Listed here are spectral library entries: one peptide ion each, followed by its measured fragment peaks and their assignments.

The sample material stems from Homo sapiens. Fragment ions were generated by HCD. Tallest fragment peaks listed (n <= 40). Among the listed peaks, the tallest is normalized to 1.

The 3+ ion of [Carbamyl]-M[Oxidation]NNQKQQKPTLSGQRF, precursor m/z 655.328
905.48 / 1.00 y8
190.05 / 0.42
129.10 / 0.40
594.30 / 0.23 y5
453.24 / 0.20 y8 2+
633.99 / 0.18 precursor-CH4SO 3+
707.38 / 0.16 y6
808.43 / 0.15 y7
1097.54 / 0.14
887.96 / 0.13
186.12 / 0.09
497.25 / 0.09
240.13 / 0.08
649.65 / 0.08 precursor-NH3 3+
628.32 / 0.08
709.40 / 0.07 y12 2+
879.45 / 0.07
507.26 / 0.07 y4
931.40 / 0.07 b7
517.29 / 0.07 y9 2+
803.33 / 0.06 b6
758.42 / 0.05
1033.58 / 0.05 y9
830.94 / 0.05
101.07 / 0.05 imm Q
239.15 / 0.05
623.83 / 0.04
547.18 / 0.04
636.84 / 0.04 y11-NH3 2+
871.44 / 0.04
982.53 / 0.04
1161.63 / 0.04 y10
513.32 / 0.04 internal KQQK
166.09 / 0.04 y1
887.47 / 0.04 y15 2+
881.47 / 0.04
764.92 / 0.04 y13-NH3 2+
490.24 / 0.04 y4-NH3
498.25 / 0.03
606.64 / 0.03
Chance of being right: 0.99

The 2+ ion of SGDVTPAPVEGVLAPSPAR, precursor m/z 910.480
260.09 / 1.00 b3
527.30 / 0.88 y5
1360.76 / 0.77 y14
1192.67 / 0.74 y12
598.33 / 0.49 y6
711.42 / 0.39 y7
169.13 / 0.38 internal PV-CO
867.51 / 0.38 y9
169.10 / 0.27 internal PA
343.13 / 0.25
996.55 / 0.25 y10
361.14 / 0.24
331.16 / 0.23 a4
201.12 / 0.21 internal VT
460.20 / 0.21 b5
442.20 / 0.20 b5-H2O
145.06 / 0.20 b2
197.13 / 0.19 internal PV
141.10 / 0.18 internal PA-CO
298.10 / 0.18
446.10 / 0.16
326.17 / 0.16 internal PVE
187.11 / 0.15
175.12 / 0.14 y1
270.15 / 0.08 internal TPA
316.11 / 0.08
326.10 / 0.07
343.21 / 0.07 y3
199.11 / 0.07 internal TP
359.16 / 0.06 b4
432.21 / 0.06 a5
397.17 / 0.06
111.52 / 0.06
1095.63 / 0.06 y11
482.26 / 0.06 internal PVEGV
188.10 / 0.06
298.14 / 0.06
189.09 / 0.06
315.05 / 0.06
211.07 / 0.06
Chance of being right: 0.99

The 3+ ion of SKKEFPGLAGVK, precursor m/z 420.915
129.10 / 1.00 y1-H2O
544.35 / 0.85 y6
321.20 / 0.69 y7 2+
374.24 / 0.62 y4
641.40 / 0.58 y7
296.68 / 0.56
120.08 / 0.52 imm F
147.11 / 0.44 y1
308.17 / 0.40
620.34 / 0.29 b5
303.20 / 0.28 y3
430.25 / 0.27
345.20 / 0.26
130.09 / 0.26 y1-NH3
487.32 / 0.24 y5
195.09 / 0.21
774.41 / 0.16 b7
237.09 / 0.15
363.69 / 0.14
308.12 / 0.13
310.67 / 0.13 b5 2+
473.28 / 0.12 b4
246.18 / 0.12 y2
174.08 / 0.11
299.17 / 0.11 internal GLAG
455.26 / 0.10 b4-H2O
396.22 / 0.10 internal PGLAG
370.25 / 0.10
444.25 / 0.09 b8 2+
359.20 / 0.09 b6 2+
132.10 / 0.09
110.07 / 0.09
292.04 / 0.09
467.30 / 0.08
592.34 / 0.08 a5
157.13 / 0.08 internal LA-CO
185.13 / 0.08 internal LA
373.71 / 0.08
221.09 / 0.08
629.32 / 0.08
Chance of being right: 0.99

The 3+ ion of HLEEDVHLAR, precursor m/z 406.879
359.24 / 1.00 y3
251.15 / 0.86 b2
223.15 / 0.79 a2
248.65 / 0.78 y4 2+
175.12 / 0.76 y1
496.30 / 0.71 y4
624.26 / 0.48 b5
533.28 / 0.38
136.08 / 0.35
246.16 / 0.34 y2
634.33 / 0.32
215.14 / 0.27 internal LE-CO
120.08 / 0.24
839.43 / 0.21 y7
129.10 / 0.21
187.14 / 0.20
583.33 / 0.19
698.33 / 0.19
147.11 / 0.18
597.28 / 0.18
509.23 / 0.18 b4
243.13 / 0.18 internal LE
237.13 / 0.18 internal VH
710.39 / 0.16 y6
178.13 / 0.16
445.72 / 0.16
193.10 / 0.16
595.37 / 0.16 y5
244.16 / 0.15
723.33 / 0.15 b6
143.12 / 0.14
157.13 / 0.14
362.18 / 0.14 b3-H2O
130.09 / 0.13
298.19 / 0.13 y5 2+
968.48 / 0.12 y8
380.19 / 0.12 b3
784.31 / 0.12
166.06 / 0.11
393.23 / 0.11
Chance of being right: 0.99